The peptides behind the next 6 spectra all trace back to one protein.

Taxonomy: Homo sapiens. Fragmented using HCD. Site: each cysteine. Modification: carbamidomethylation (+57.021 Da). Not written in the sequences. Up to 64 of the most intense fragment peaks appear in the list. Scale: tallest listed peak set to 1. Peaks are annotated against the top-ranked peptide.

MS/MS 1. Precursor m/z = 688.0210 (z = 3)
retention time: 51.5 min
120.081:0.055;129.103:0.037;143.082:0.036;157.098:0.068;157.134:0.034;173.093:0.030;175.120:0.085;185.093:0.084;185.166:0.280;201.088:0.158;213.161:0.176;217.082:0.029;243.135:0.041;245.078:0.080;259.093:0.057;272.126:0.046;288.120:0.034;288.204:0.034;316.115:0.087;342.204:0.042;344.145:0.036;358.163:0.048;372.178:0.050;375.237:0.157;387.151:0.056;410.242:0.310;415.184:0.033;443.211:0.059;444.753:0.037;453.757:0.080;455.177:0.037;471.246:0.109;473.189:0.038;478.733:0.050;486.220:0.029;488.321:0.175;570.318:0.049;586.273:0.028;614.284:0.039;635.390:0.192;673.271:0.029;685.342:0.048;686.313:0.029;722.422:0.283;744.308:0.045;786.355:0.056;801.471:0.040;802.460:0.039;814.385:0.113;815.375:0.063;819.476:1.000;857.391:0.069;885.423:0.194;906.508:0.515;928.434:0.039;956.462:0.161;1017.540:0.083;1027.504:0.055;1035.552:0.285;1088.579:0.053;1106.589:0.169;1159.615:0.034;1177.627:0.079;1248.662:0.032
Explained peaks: 175.120 y(1); 288.204 y(2); 375.237 y(3); 488.321 y(4); 635.390 y(5); 722.422 y(6); 819.476 y(7); 410.242 y(7)²⁺; 906.508 y(8); 453.757 y(8)²⁺; 1035.552 y(9); 1106.589 y(10); 1177.627 y(11); 1248.662 y(12); 213.161 b(2); 342.204 b(3); 471.246 b(4); 570.318 b(5); 685.342 b(6); 814.385 b(7); 885.423 b(8); 956.462 b(9); 1027.504 b(10); 801.471 y(7)-H2O; 444.753 y(8)-H2O²⁺; 1017.540 y(9)-H2O; 1088.579 y(10)-H2O; 1159.615 y(11)-H2O; 185.166 a(2); 143.082 int. AA; 157.098 int. SP-CO; 173.093 int. EA-CO; 185.093 int. SP; 201.088 int. EA; 217.082 int. ES; 243.135 int. LE; 245.078 int. DE; 259.093 int. EE; 272.126 int. EAA; 288.120 int. AES; 316.115 int. DEA; 344.145 int. EVD; 358.163 int. EEV; 372.178 int. LEE; 387.151 int. DEAA; 415.184 int. VDEA; 473.189 int. EEVD; 120.081 immonium F
Candidate peptides: {"VLEEVDEAAAESPSFLSLR": "confident, 99%"}

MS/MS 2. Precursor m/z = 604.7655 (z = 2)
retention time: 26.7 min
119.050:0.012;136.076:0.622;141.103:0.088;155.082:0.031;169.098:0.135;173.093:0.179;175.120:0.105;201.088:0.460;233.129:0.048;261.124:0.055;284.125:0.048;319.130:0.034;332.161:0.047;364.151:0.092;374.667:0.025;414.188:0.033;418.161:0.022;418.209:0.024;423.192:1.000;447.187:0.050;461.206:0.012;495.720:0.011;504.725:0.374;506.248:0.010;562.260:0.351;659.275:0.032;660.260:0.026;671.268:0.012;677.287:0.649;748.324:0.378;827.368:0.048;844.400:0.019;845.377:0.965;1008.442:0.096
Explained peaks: 175.120 y(1); 418.209 y(4); 562.260 y(6); 677.287 y(7); 748.324 y(8); 374.667 y(8)²⁺; 845.377 y(9); 423.192 y(9)²⁺; 1008.442 y(10); 504.725 y(10)²⁺; 201.088 b(2); 364.151 b(3); 461.206 b(4); 659.275 y(7)-H2O; 660.260 y(7)-NH3; 827.368 y(9)-H2O; 414.188 y(9)-H2O²⁺; 495.720 y(10)-H2O²⁺; 173.093 a(2); 141.103 int. PA-CO; 169.098 int. PA; 233.129 int. YP-CO; 261.124 int. YP; 284.125 int. PAN[+0.9840]; 332.161 int. YPA; 447.187 int. YPAN[+0.9840]; 136.076 immonium Y
Candidate peptides: {"AEYPAN[+0.9840]GSGADR": "confident, 99%"}

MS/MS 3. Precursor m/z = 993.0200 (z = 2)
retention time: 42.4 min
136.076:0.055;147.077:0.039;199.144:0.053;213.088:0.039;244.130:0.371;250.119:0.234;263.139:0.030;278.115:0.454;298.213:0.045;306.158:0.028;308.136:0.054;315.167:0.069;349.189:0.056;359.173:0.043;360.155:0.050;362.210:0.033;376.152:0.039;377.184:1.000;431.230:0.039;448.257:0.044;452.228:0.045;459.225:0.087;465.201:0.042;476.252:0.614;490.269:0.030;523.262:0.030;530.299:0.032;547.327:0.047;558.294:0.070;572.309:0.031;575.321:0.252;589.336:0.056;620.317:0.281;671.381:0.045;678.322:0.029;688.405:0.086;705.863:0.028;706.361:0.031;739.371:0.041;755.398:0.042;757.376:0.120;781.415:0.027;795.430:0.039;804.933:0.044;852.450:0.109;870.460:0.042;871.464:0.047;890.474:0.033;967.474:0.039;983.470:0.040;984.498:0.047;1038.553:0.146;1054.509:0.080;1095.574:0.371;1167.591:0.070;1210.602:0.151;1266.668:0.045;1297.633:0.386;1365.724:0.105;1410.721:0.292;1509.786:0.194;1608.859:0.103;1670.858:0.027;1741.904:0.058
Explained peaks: 147.077 y(1); 244.130 y(2); 315.167 y(3); 452.228 y(4); 523.262 y(5); 620.317 y(6); 757.376 y(7); 870.460 y(8); 1038.553 y(10); 1095.574 y(11); 1210.602 y(12); 1297.633 y(13); 1410.721 y(14); 705.863 y(14)²⁺; 1509.786 y(15); 755.398 y(15)²⁺; 1608.859 y(16); 804.933 y(16)²⁺; 278.115 b(2); 377.184 b(3); 476.252 b(4); 575.321 b(5); 688.405 b(6); 890.474 b(8); 1365.724 b(13); 1670.858 b(16); 1741.904 b(17); 871.464 b(17)²⁺; 359.173 b(3)-H2O; 360.155 b(3)-NH3; 459.225 b(4)-NH3; 558.294 b(5)-NH3; 671.381 b(6)-NH3; 250.119 a(2); 349.189 a(3); 448.257 a(4); 547.327 a(5); 984.498 parent-NH3²⁺; 199.144 int. VV; 263.139 int. YV; 298.213 int. VVV; 306.158 int. HPA; 362.210 int. YVV; 136.076 immonium Y; 706.361 y(14)²⁺ iso1
Candidate peptides: {"NYVVVLSDGPALHPAHAPQ": "confident, 99%"}

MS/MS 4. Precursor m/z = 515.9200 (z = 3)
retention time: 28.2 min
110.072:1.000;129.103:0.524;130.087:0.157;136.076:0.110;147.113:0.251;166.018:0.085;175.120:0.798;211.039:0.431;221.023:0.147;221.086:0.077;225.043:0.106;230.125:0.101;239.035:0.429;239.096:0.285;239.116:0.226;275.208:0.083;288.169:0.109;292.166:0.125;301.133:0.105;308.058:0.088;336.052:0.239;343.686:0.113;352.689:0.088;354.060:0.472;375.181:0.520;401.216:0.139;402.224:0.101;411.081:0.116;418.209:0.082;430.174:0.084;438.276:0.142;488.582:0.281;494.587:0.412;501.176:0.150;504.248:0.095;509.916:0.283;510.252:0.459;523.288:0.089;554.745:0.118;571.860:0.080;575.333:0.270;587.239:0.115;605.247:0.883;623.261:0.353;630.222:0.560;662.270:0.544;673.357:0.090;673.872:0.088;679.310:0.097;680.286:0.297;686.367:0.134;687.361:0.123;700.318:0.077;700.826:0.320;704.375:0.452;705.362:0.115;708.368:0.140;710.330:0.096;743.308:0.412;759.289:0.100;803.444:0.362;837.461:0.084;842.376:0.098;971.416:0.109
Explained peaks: 147.113 y(1); 275.208 y(2); 438.276 y(3); 575.333 y(4); 288.169 y(4)²⁺; 704.375 y(5); 352.689 y(5)²⁺; 803.444 y(6); 402.224 y(6)²⁺; 523.288 y(8)²⁺; 239.116 b(2); 501.176 b(4); 630.222 b(5); 743.308 b(6); 842.376 b(7); 971.416 b(8); 554.745 b(9)²⁺; 700.318 b(11)²⁺; 129.103 y(1)-H2O; 130.087 y(1)-NH3; 686.367 y(5)-H2O; 343.686 y(5)-H2O²⁺; 679.310 b(6)-CH4SO; 494.587 parent-CH4SO³⁺; 509.916 parent-H2O³⁺; 510.252 parent-NH3³⁺; 430.174 int. EHY; 110.072 immonium H; 136.076 immonium Y
Candidate peptides: {"HTM[+15.9949]DELVEHYKK": "confident, 99%"}

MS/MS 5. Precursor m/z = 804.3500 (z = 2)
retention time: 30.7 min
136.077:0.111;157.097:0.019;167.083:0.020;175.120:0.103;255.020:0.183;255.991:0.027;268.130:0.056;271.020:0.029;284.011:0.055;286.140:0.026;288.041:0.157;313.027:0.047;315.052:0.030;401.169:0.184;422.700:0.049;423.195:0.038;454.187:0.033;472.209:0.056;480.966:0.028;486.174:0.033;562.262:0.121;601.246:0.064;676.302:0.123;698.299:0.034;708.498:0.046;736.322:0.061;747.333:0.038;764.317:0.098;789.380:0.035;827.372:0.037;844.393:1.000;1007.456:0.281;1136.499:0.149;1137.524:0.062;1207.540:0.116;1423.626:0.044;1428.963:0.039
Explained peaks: 175.120 y(1); 562.262 y(6); 676.302 y(7); 747.333 y(8); 844.393 y(9); 422.700 y(9)²⁺; 1007.456 y(10); 1136.499 y(11); 1207.540 y(12); 1423.626 y(14); 286.140 b(3); 401.169 b(4); 472.209 b(5); 601.246 b(6); 764.317 b(7); 827.372 y(9)-NH3; 167.083 b(2)-H2O; 268.130 b(3)-H2O; 157.097 a(2); 736.322 a(7); 136.077 immonium Y
Candidate peptides: {"PSTDAEYPANGSGADR": "confident, 99%"}

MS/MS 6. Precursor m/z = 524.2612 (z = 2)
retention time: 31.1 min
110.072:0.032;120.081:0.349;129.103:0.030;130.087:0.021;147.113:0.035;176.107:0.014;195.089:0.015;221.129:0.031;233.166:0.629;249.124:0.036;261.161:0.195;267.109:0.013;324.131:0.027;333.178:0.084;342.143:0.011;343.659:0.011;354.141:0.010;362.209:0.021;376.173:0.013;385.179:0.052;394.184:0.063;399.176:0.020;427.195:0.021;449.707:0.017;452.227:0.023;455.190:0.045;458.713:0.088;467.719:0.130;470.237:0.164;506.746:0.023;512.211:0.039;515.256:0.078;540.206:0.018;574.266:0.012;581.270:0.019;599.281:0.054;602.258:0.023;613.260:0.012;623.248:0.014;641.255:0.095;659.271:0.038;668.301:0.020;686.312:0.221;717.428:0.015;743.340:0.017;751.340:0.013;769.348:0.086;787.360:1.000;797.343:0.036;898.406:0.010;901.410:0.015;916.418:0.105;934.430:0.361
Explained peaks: 147.113 y(1); 333.178 y(3); 470.237 y(4); 599.281 y(5); 686.312 y(6); 343.659 y(6)²⁺; 787.360 y(7); 394.184 y(7)²⁺; 934.430 y(8); 467.719 y(8)²⁺; 261.161 b(2); 362.209 b(3); 901.410 b(8); 129.103 y(1)-H2O; 130.087 y(1)-NH3; 452.227 y(4)-H2O; 581.270 y(5)-H2O; 668.301 y(6)-H2O; 769.348 y(7)-H2O; 385.179 y(7)-H2O²⁺; 916.418 y(8)-H2O; 458.713 y(8)-H2O²⁺; 233.166 a(2); 515.256 parent-H2O²⁺; 195.089 int. HG; 221.129 int. FT-CO; 249.124 int. FT; 267.109 int. EH; 324.131 int. EHG; 354.141 int. SEH; 455.190 int. TSEH; 110.072 immonium H; 120.081 immonium F
Candidate peptides: {"IFTSEHGEK": "confident, 99%"}

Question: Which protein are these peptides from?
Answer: Cytoplasmic protein NCK2 (NCK2, O43639).

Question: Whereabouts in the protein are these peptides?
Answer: PSTDAEYPANGSGADR (93-108), AEYPANGSGADR (97-108), VLEEVDEAAAESPSFLSLR (165-183), NYVVVLSDGPALHPAHAPQ (250-268), HTMDELVEHYKK (350-361), IFTSEHGEK (364-372).

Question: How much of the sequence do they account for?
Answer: 20% coverage, from 75 of 380 residues.